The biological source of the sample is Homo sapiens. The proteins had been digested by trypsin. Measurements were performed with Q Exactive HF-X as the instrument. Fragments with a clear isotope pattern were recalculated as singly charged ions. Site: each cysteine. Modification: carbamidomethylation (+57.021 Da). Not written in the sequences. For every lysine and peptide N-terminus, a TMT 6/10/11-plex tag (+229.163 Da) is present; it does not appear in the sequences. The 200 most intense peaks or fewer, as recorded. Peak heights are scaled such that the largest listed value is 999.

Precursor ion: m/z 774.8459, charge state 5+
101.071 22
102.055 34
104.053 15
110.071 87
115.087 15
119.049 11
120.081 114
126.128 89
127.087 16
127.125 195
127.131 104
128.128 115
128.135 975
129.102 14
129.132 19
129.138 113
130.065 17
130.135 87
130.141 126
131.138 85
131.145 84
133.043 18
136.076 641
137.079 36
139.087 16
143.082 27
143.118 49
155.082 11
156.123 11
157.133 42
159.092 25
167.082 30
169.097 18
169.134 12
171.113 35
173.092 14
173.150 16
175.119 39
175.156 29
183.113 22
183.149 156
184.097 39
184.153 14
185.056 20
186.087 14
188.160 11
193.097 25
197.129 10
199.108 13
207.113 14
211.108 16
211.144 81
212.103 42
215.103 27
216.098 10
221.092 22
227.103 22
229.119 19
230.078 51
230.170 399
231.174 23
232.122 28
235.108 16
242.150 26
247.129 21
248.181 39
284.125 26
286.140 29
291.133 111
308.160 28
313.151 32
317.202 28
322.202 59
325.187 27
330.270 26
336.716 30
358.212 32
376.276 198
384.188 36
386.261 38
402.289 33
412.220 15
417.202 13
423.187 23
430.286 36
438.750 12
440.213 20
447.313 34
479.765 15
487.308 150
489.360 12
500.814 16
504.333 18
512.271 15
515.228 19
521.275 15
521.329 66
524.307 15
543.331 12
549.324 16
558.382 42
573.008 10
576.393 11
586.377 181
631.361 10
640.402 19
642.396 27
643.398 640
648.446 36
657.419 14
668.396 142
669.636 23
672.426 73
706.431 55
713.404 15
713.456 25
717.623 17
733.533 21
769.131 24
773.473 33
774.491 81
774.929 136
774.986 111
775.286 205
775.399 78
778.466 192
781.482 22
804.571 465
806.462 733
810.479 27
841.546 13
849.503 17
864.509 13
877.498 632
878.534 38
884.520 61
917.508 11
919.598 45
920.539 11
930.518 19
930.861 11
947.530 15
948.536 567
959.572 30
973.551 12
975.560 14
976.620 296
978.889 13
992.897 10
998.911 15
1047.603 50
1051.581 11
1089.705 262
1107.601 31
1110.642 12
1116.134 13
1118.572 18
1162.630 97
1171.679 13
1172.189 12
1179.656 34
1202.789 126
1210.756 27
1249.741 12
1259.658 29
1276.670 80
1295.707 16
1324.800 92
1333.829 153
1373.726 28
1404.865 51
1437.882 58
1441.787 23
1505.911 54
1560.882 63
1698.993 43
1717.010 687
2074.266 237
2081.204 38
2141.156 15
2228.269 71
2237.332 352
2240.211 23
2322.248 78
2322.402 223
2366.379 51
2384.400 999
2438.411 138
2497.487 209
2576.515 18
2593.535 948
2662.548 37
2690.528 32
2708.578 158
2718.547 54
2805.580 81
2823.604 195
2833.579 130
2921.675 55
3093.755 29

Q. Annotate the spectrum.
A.
mz,ion
376.276,y1+ +K
733.533,y2+ +K
804.571,y3+ +A
919.598,y4+ +D
976.620,y5+ +G
1089.705,y6+ +L
1202.789,y7+ +L
1333.829,y8+ +M
1404.865,y9+ +A
1505.911,y10+ +T
810.479,y11++ +N
1717.010,y12+ +P
573.008,y12+++
2074.266,y13+ +K
2237.332,y14+ +Y
2384.400,y15+ +F
2497.487,y16+ +I
2708.578,y18+ +NP
2823.604,y19+ +D
317.202,b1+ +S
430.286,b2+ +L
487.308,b3+ +G
586.377,b4+ +V
643.398,b5+ +G
806.462,b6+ +Y
877.498,b7+ +A
948.536,b8+ +A
1047.603,b9+ +V
1162.630,b10+ +D
1276.670,b11+ +N
1373.726,b12+ +P
1698.993,y12-H2O+
2366.379,y15-H2O+
2576.515,y17-H2O+
2805.580,y19-H2O+
930.518,b8-H2O+
1259.658,b11-NH3+
402.289,a2+
558.382,a4+
778.466,a6+
849.503,a7+
920.539,a8+
115.087,AA-CO internal
143.082,AA internal
143.118,LG-CO internal
155.082,TA-H2O internal
171.113,LG internal
173.092,TA internal
183.149,PI-CO internal
193.097,GY-CO internal
207.113,YA-CO internal
211.144,PI internal
212.103,NP internal
215.103,VD internal
216.098,NT internal
221.092,GY internal
230.078,DN internal
235.108,YA internal
242.150,AAV internal
286.140,AVD internal
313.151,PNT internal
325.187,NPI internal
358.212,PIF internal
384.188,PNTA internal
440.213,DNPI internal
515.228,PNTAM internal
521.275,PIFY internal
521.329,YK internal
668.396,FYK internal
781.482,IFYK internal
878.534,PIFYK internal
104.053,immonium M
120.081,immonium F
136.076,immonium Y
230.170,whole tag
126.128,reporter
127.125,reporter
127.131,reporter
128.128,reporter
128.135,reporter
129.132,reporter
129.138,reporter
130.135,reporter
130.141,reporter
131.138,reporter
131.145,reporter
137.079,immonium Y isotope
184.153,PI-CO internal isotope
231.174,whole tag isotope

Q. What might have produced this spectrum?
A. SLGVGYAAVDNPIFYKPNTAMLLGDAKK [very high, 99%]

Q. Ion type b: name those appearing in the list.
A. b1, b2, b3, b4, b5, b6, b7, b8, b9, b10, b11 and b12.